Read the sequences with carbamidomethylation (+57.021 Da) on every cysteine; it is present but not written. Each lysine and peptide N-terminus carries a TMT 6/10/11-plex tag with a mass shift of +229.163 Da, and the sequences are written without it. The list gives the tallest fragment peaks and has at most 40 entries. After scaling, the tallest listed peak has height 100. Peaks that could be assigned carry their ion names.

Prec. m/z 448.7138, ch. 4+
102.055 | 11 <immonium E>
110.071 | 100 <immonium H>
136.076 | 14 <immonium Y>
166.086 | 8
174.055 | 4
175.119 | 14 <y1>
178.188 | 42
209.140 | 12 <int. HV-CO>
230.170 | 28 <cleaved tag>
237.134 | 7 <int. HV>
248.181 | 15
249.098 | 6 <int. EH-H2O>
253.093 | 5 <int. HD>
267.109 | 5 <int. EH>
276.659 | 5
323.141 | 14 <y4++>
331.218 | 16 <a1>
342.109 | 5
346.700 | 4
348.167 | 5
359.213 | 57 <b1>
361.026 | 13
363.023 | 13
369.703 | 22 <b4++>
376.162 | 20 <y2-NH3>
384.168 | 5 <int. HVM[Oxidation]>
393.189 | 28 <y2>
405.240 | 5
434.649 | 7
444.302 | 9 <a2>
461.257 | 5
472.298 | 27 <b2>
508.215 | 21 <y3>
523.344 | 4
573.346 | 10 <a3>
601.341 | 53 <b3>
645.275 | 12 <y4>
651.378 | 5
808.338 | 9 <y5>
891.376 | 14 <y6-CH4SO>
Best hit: EIEHVM[Oxidation]YHDW[Dioxidation]R
Assignment confidence: fairly confident
Mods: oxidation on M6 and dioxidation on W10
Elemental formula: C76[13C]4H115N20[15N]O24S
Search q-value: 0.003
Protein: Small ribosomal subunit protein mS34 (MRPS34, P82930)
Protein positions: 130-140
Organism: Homo sapiens

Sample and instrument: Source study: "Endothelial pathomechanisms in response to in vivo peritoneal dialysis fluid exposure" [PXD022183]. The sample was obtained from Homo sapiens. The proteins underwent trypsin digestion. Fragmentation by HCD; spectra measured on Q Exactive.